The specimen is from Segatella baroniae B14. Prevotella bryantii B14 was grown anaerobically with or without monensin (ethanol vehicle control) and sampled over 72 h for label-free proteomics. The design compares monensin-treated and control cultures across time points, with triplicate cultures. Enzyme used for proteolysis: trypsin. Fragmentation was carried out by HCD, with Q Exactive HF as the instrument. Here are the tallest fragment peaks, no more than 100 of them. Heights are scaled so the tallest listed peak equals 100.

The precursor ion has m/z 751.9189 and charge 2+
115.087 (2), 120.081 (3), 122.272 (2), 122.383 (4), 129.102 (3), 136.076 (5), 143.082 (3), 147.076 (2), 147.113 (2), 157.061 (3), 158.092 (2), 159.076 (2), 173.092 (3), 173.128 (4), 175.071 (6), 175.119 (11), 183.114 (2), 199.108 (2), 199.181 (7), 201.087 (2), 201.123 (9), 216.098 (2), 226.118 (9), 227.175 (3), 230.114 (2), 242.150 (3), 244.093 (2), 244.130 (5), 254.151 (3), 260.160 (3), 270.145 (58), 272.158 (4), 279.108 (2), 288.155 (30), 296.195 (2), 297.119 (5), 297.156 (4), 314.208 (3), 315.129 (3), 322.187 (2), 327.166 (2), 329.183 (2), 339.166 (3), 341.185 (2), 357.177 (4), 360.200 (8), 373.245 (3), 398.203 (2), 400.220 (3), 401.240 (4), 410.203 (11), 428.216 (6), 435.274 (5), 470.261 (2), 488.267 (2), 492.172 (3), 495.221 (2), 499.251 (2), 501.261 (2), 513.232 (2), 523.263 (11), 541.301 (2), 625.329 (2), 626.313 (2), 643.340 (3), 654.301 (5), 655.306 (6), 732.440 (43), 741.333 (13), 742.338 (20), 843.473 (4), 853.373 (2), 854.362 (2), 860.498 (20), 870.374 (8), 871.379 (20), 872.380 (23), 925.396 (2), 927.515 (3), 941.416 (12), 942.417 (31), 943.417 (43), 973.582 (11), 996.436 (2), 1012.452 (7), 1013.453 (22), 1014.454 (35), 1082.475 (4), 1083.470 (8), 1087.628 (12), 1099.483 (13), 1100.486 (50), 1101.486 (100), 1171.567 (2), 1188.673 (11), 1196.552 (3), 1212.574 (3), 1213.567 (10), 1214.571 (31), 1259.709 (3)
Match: AATATNLQPTVLFR
How sure: secure
Mass error: -1.3 ppm; Bonds covered: 10 of 13; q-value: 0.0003; From protein: Putative immunoreactive 43 kDa antigen PG32 (PBR_2501, D8DZE1); Protein positions: 266-279
Fragment assignments:
- 732.44: y6+
- 860.50: y7+
- 1087.63: y9+
- 175.12: y1+
- 1188.67: y10+
- 973.58: y8+
- 226.12: b3-H2O+
- 244.13: b3+
- 435.27: y3+
- 297.16: b4-H2O+
- 843.47: y7-NH3+
- 1259.71: y11+
- 120.08: imm F
- 643.34: b7+
- 143.08: b2+
- 115.09: a2+
- 625.33: b7-H2O+
- 398.20: b5-H2O+
- 322.19: y2+
- 513.23: b6-NH3+
- 158.09: y1-NH3+
- 626.31: b7-NH3+
Looks chimeric with: SSIISAAESMYANR (2+), giving b2+ 175.07, b3+ 288.16, y3+ 360.20, b4+ 401.24, y4+ 523.26, y5+ 654.30, y6+ 741.33, y7+ 870.37, y8+ 941.42, y9+ 1012.45, y10+ 1099.48, y11+ 1212.57